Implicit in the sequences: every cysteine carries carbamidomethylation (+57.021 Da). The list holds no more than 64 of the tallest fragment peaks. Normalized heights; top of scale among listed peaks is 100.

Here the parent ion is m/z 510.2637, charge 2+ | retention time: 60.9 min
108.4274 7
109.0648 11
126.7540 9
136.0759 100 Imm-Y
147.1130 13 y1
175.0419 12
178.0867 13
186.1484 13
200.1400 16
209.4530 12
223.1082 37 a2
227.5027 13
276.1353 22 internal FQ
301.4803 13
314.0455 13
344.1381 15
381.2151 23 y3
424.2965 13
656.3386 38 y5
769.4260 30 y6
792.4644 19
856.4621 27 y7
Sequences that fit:
#1 YSIFQFSK (prob. 99%)
Molecular formula: C50H70N10O13 | Theoretical neutral mass: 1018.5124 Da | Precursor mass error: +0.5 ppm | Explained intensity: 62% | Backbone bonds with an ion: 5 of 7 | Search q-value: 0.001 | Protein match: Armadillo repeat protein PF16 (PBANKA_0917400, A0A509AJN7) | Position in protein: 431-438 | Species: Plasmodium berghei | Measured neutral mass: 1018.513 Da | Order taken from the database: F4-Q5, F6-S7

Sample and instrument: Sample origin: Plasmodium berghei ANKA. Recorded for this sample: strain: ANKA. The protease used was trypsin. Tandem mass spectra were obtained on Orbitrap Fusion Lumos.